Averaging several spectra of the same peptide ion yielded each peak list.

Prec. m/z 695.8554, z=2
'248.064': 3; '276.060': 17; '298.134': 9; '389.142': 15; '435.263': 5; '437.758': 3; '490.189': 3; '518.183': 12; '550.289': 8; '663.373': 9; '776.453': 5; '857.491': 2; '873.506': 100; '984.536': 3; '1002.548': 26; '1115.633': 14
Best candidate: DC[+57.0215]LEPLLDFLR
Probability: 99%
Calculated monoisotopic mass: 1389.6962 Da
Intensity explained: 94%
Bonds covered: 7 of 10
Order not shown by the fragments: D1-C2, F9-R11
Fragment matches: 435.263 [y_3], 550.289 [y_4], 663.373 [y_5], 776.453 [y_6], 873.506 [y_7], 1002.548 [y_8], 1115.633 [y_9], 276.060 [b_2], 389.142 [b_3], 518.183 [b_4], 984.536 [y_8-H2O], 248.064 [a_2], 490.189 [a_4]

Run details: The sample originates from Zea mays. Peptide fragmentation: CID.